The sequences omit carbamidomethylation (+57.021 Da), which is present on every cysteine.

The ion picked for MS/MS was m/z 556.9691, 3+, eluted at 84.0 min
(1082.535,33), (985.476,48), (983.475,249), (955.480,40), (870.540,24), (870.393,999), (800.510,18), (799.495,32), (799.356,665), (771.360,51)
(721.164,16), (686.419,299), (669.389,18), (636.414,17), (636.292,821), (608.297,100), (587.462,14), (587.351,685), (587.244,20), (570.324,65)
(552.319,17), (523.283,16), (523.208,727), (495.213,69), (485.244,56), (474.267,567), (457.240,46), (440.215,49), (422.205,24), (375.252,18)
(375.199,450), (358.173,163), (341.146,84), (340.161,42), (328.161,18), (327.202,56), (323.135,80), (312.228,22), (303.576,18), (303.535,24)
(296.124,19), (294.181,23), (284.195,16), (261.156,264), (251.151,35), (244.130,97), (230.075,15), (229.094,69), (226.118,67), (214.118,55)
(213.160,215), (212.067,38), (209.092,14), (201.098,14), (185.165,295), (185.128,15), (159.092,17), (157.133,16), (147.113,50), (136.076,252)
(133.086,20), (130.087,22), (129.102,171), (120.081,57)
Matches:
1. EQRNGPGMLVLTPTR - high
Modified residues: none; Formula: C70H121N23O22S; Theoretical neutral mass: 1667.8777 Da; Explained intensity: 35%; Cleavages seen: 4 of 14; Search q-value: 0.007; From protein: Probable ATP-dependent RNA helicase DDX53 (DDX53, Q86TM3); Protein positions: 292-306
Annotation: y4 at 474.267 | y5 at 587.351 | y5++ at 294.181 | y6 at 686.419 | y7 at 799.495 | b8 at 870.393 | b9 at 983.475 | b10 at 1082.535 | y4-NH3 at 457.240 | y5-NH3 at 570.324 | y6-NH3 at 669.389 | a9 at 955.480

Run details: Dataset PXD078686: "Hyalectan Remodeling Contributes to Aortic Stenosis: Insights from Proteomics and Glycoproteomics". Species of origin: Homo sapiens. The digestion used trypsin. Recorded with HCD fragmentation (instrument: Q Exactive HF).